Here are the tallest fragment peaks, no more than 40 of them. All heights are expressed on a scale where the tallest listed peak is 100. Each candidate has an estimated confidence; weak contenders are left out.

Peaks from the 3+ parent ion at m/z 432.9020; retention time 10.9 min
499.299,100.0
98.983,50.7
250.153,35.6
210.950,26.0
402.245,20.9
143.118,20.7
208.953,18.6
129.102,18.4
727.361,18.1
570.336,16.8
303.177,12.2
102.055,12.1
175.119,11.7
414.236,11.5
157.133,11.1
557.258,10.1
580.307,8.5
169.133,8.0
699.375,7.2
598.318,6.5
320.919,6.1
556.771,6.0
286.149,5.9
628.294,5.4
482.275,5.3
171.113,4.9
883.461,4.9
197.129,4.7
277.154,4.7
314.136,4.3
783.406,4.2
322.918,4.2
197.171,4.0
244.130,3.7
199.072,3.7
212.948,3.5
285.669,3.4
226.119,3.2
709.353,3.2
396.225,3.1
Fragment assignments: 175.119: y1; 303.177: y2; 402.245: y3; 499.299: y4; 250.153: y4(2+); 570.336: y5; 285.669: y5(2+); 699.375: y6; 883.461: y8; 171.113: b2; 414.236: b4; 598.318: b6; 727.361: b7; 286.149: y2-17; 482.275: y4-17; 277.154: y5-17(2+); 396.225: b4-18; 580.307: b6-18; 709.353: b7-18; 143.118: a2; 169.133: PV-28 internal; 197.129: PV internal; 244.130: KD internal; 314.136: PSE internal; 102.055: imm. E
Proposed peptide: GIKDPSEAPVQR (prob. 0.99)
Precursor mass error: +0.6 ppm | Source protein: Sulfite oxidase (SMACR_01132, A0A8S8ZS52) | Stretches of unproven order: G1-I2, K3-D4, P5-S6

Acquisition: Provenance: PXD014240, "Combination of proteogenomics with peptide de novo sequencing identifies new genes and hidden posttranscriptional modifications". Organism(s): Sordaria macrospora. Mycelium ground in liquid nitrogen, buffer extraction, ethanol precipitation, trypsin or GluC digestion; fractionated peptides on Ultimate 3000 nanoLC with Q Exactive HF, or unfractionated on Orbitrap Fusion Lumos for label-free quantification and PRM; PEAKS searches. The sample: strain: R19027 (wild type); genotype: wild type; genome: PRJNA391581; material: mycelium; time: 7 days; medium: BMM liquid medium; method: trypsin digestion, pH 8. Peptides were generated by digestion with trypsin.